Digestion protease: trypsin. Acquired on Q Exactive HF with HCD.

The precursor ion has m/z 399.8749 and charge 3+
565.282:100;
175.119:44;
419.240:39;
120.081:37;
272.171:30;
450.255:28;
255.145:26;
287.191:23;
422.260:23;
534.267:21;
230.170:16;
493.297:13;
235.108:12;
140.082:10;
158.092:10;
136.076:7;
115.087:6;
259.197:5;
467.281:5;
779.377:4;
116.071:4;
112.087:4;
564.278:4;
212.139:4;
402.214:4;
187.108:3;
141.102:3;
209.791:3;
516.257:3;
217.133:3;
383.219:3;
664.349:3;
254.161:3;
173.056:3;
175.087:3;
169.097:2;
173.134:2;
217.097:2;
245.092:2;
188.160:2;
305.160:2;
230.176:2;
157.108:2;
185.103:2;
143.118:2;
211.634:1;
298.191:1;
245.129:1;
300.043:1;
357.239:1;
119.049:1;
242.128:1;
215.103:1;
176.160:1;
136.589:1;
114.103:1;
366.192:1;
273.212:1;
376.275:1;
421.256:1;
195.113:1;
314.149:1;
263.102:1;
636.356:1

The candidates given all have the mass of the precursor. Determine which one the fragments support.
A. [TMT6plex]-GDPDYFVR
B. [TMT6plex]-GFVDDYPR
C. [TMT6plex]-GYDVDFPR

(C)
Count the b and y ions that match: 4 for A, 4 for B and 10 for C.

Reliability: 99%
Identified fragments: y1 = 175.12 | y2 = 272.17 | y2^2 = 136.59 | y3 = 419.24 | y4 = 534.27 | b1 = 287.19 | b2 = 450.26 | b3 = 565.28 | b4 = 664.35 | b5 = 779.38 | y1-H2O = 157.11 | y1-NH3 = 158.09 | y2-H2O = 254.16 | y2-NH3 = 255.15 | y3-NH3 = 402.21 | y4-H2O = 516.26 | a1 = 259.20 | a2 = 422.26 | a4 = 636.36 | int. DV-CO = 187.11 | int. DV = 215.10 | int. FP-CO = 217.13 | int. DF-CO = 235.11 | int. FP = 245.13 | int. DF = 263.10 | immonium R-NH3 = 112.09 | immonium F = 120.08 | immonium Y = 136.08 | cleaved tag = 230.17